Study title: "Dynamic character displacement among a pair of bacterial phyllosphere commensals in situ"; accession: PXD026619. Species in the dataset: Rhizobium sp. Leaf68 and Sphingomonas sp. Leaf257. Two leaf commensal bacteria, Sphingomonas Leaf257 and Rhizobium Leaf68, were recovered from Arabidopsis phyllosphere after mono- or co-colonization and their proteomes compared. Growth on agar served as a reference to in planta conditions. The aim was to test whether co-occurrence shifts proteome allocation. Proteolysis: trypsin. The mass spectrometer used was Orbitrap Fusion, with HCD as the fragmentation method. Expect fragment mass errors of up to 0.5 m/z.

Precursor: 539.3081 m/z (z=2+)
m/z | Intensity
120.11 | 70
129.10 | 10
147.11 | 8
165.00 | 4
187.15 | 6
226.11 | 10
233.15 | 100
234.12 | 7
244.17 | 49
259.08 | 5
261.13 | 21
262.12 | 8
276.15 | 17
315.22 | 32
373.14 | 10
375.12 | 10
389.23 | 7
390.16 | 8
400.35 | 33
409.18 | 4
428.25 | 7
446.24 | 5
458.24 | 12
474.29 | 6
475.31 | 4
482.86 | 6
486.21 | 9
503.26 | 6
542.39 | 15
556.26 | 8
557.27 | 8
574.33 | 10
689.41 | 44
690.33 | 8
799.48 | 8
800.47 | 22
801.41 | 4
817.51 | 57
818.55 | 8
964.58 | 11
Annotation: y(1)+ +K (147.11), y(2)+ +P (244.17), y(3)+ +A (315.22), y(4)+ +I (428.25), y(5)+ +N (542.39), y(6)+ +F (689.41), y(7)+ +Q (817.51), y(7)++ (409.18), y(8)+ +F (964.58), y(8)++ (482.86), b(2)+ +LF (261.13), b(3)+ +Q (389.23), y(1)-H2O+ (129.10), y(2)-H2O+ (226.11), y(7)-H2O+ (799.48), y(7)-NH3+ (800.47), a(2)+ (233.15), immonium F (120.11), y(6)+ isotope (690.33), y(7)-NH3+ isotope (801.41), y(7)+ isotope (818.55)
Peptide: LFQFNIAPK (confidence 0.99)
Modified residues: none
Molecular formula: C53H80N12O12
Calculated mass: 1076.6019 Da
Mass error: -0.2 ppm
Bond coverage: 8 of 8
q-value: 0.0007
Protein match: TonB-dependent receptor (N4G62_03945, A0ABU5LML7)
Location: 440-448
Residues the ladder does not order: none